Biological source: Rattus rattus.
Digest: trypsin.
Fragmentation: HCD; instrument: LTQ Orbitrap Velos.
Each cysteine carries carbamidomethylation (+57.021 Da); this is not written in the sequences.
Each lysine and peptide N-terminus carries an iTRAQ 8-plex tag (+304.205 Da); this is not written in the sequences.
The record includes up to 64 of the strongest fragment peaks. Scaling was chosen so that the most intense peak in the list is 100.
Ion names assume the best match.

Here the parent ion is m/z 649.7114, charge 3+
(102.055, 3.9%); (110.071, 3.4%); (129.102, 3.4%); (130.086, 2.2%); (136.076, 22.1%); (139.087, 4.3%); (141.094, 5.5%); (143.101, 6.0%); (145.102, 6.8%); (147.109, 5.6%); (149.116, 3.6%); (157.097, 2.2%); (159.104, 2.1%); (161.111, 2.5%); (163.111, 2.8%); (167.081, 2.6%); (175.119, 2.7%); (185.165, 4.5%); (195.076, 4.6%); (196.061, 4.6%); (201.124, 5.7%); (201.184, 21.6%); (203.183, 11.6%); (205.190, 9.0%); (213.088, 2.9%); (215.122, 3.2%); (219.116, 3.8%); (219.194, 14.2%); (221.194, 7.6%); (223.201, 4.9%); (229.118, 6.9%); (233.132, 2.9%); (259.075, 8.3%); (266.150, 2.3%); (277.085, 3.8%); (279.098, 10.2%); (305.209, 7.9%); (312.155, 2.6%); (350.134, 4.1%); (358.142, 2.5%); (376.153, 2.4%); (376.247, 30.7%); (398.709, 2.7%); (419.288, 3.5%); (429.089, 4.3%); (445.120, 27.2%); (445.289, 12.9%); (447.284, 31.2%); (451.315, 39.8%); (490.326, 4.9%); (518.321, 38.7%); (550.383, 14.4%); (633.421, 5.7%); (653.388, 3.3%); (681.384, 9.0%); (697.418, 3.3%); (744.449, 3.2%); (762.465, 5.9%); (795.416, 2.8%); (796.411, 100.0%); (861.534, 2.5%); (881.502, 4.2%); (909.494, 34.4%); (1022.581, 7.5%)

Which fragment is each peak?
451.315 -> y1 +K, 550.383 -> y2 +V, 697.418 -> y3 +M[+15.9949], 376.247 -> b1 +A, 447.284 -> b2 +A, 518.321 -> b3 +A, 681.384 -> b4 +Y, 796.411 -> b5 +D, 909.494 -> b6 +L, 1022.581 -> b7 +L, 633.421 -> y3-CH4SO, 762.465 -> y4-CH4SO, 861.534 -> y5-CH4SO, 419.288 -> a2, 490.326 -> a3, 653.388 -> a4, 881.502 -> a6, 201.124 -> int. DL-CO, 229.118 -> int. DL, 259.075 -> int. EM[+15.9949]-H2O, 277.085 -> int. EM[+15.9949], 279.098 -> int. YD, 350.134 -> int. AYD, 358.142 -> int. VEM[+15.9949]-H2O, 376.153 -> int. VEM[+15.9949], 102.055 -> imm(E), 136.076 -> imm(Y), 305.209 -> tag ion

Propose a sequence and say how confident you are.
{"AAAYDLLVEM[+15.9949]VK": 0.90}

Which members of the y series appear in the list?
y1, y2 and y3.

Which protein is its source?
Ubiquitin carboxyl-terminal hydrolase 34 (Usp34, A0A8I5ZVK3, Rattus norvegicus), residues 1883 to 1894.

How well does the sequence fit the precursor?
Expected m/z 649.7075; deviation +5.9 ppm.